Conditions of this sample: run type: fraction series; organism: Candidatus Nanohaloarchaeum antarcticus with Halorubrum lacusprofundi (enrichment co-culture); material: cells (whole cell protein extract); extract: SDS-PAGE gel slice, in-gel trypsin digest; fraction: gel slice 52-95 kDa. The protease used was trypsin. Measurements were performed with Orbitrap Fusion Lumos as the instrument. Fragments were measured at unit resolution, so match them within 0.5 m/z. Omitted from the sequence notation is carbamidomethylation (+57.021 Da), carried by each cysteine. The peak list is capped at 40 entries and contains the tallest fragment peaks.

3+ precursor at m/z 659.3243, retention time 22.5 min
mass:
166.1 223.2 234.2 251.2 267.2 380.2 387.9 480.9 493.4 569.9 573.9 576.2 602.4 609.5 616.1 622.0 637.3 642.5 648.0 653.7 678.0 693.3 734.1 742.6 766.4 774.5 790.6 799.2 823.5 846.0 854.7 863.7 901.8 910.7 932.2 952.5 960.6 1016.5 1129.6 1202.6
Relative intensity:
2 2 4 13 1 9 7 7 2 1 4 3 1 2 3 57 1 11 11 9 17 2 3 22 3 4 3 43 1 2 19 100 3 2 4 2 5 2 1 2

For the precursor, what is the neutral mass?
1974.951 Da, which is the difference m/z − 1.00728 multiplied by 3.

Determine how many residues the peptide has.
Peptide length = 18 residues.

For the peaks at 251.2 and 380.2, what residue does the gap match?
The distance between the peaks is 129.0, which fits the residue mass of glutamate (E), 129.0.

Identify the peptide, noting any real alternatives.
LHELEAHADADTAAEARR 99%

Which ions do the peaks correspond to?
166.1  y2 2+
223.2  a2
251.2  b2
380.2  b3
387.9  y7 2+
480.9  y9 2+
493.4  b4
573.9  y11 2+
576.2  y16 3+
602.4  y5
622.0  y17 3+
642.5  y12 2+
653.7  precursor-H2O 3+
678.0  y13 2+
693.3  b6
742.6  y14 2+
774.5  y7
799.2  y15 2+
854.7  y16-H2O 2+
863.7  y16 2+
932.2  y17 2+
960.6  y9
1016.5  b9
1202.6  b11